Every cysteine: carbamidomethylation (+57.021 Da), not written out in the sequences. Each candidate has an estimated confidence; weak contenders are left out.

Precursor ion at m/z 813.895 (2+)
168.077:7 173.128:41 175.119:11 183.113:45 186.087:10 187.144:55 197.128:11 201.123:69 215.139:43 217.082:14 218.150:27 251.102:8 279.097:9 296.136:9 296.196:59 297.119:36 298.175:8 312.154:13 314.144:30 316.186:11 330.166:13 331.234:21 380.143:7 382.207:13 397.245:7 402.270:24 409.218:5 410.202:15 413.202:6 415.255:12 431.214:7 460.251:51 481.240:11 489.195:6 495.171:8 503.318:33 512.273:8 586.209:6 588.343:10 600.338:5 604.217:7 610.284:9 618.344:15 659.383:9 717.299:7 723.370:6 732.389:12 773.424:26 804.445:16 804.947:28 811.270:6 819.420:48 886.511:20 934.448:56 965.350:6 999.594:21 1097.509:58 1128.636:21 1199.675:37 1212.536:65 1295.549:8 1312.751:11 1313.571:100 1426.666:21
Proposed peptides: {"VTITDYDSNDTALAK": "confident"}
Modifications: none
Molecular formula: C69H111N17O28
Calculated mass: 1625.7784 Da
Bond coverage: 11 of 14
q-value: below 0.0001
Source protein: Putrescine-binding periplasmic protein (potD, Q5LT08)
Neutral mass: 1625.775 Da
Annotated peaks: 173.13 a2; 183.11 b2-H2O; 187.14 int. TI-CO; 197.13 int. TI-H2O; 201.12 b2; 215.14 int. TI; 217.08 int. TD; 218.15 y2; 251.10 int. DY-CO; 279.10 int. DY; 296.20 b3-H2O; 298.18 int. TIT-H2O; 312.15 int. ITD-H2O; 316.19 int. TIT; 330.17 int. ITD; 331.23 y3; 380.14 int. TDY; 397.25 b4-H2O; 402.27 y4; 415.26 b4; 431.21 int. TITD; 495.17 int. TDYD; 503.32 y5; 512.27 b5-H2O; 600.34 y6-H2O; 618.34 y6; 732.39 y7; 819.42 y8; 934.45 y9; 1097.51 y10; 1212.54 y11; 1426.67 y13
Likely also present: QGQIAELINAKPTSR (2+), giving 175.12 y1; 186.09 b2; 314.14 b3; 460.25 y4; 588.34 y5; 659.38 y6; 773.42 y7; 886.51 y8; 999.59 y9; 1128.64 y10; 1199.68 y11; 1312.75 y12

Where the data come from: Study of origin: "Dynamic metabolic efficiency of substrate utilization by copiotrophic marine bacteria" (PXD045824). Species in the dataset: Alteromonas macleodii and Ruegeria pomeroyi DSS-3. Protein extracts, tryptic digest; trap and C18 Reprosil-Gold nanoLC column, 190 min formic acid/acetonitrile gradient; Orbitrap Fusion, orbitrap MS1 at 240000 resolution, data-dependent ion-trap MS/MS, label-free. Experimental condition: strain: DSS-3; material: cells; medium: acetate. Proteins were cut into peptides with trypsin. Source instrument: Orbitrap Fusion.